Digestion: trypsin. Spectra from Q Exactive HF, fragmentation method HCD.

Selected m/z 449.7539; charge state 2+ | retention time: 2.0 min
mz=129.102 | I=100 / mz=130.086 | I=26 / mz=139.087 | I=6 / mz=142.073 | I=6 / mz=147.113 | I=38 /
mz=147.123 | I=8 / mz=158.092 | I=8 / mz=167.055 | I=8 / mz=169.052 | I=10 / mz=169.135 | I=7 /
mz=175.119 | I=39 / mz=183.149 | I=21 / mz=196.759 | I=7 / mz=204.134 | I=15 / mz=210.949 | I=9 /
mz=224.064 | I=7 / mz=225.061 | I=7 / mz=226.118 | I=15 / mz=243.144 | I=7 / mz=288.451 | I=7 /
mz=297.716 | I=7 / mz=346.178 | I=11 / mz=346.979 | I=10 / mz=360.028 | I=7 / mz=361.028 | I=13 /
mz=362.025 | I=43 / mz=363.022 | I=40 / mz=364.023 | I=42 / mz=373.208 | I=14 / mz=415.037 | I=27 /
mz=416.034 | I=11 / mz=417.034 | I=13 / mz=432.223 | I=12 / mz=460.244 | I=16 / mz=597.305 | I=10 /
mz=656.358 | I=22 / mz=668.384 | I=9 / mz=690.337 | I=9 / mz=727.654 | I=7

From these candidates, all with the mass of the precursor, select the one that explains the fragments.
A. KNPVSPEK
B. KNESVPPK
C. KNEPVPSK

A = KNPVSPEK. Matching the b and y ions to the spectrum gives 5 for A, 3 for B and 3 for C.

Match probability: 99%
Explained peaks:
* 129.102 = y1-H2O
* 130.086 = y1-NH3
* 147.113 = y1
* 226.118 = b2-NH3
* 243.144 = b2
* 373.208 = y3
* 460.244 = y4
* 656.358 = y6